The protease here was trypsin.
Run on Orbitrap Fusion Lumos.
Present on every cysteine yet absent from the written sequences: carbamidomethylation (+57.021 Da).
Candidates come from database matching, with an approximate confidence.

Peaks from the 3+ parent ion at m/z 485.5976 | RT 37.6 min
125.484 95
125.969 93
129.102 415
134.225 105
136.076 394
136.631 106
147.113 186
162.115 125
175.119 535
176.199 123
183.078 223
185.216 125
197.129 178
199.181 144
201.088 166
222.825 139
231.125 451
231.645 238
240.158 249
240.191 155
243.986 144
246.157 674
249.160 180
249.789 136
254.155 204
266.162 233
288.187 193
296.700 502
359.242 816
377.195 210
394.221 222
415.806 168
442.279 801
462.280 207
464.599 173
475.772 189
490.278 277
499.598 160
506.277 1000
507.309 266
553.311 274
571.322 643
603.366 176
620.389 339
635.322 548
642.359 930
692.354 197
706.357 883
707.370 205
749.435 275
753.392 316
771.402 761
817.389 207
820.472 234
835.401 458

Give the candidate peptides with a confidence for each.
KHQLLEAEM[Oxidation]LAR [0.99]

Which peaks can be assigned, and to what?
175.119 [y1] | 183.078 [internal EA-18] | 201.088 [internal EA] | 246.157 [y2] | 254.155 [b4^2+] | 266.162 [b2] | 359.242 [y3] | 377.195 [b3-17] | 394.221 [b3] | 442.279 [y4-64] | 490.278 [b4-17] | 506.277 [y4] | 507.309 [b4] | 571.322 [y5-64] | 603.366 [b5-17] | 620.389 [b5] | 635.322 [y5] | 642.359 [y6-64] | 706.357 [y6] | 749.435 [b6] | 771.402 [y7-64] | 817.389 [y7-18] | 820.472 [b7] | 835.401 [y7]

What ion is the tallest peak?
The peak at m/z 506.277 is y4: the last 4 residues (MLAR), charge 1+.

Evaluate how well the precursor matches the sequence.
Error -0.1 ppm vs. calculated m/z 485.5977.

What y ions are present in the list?
y1, y2, y3, y4, y5, y6 and y7.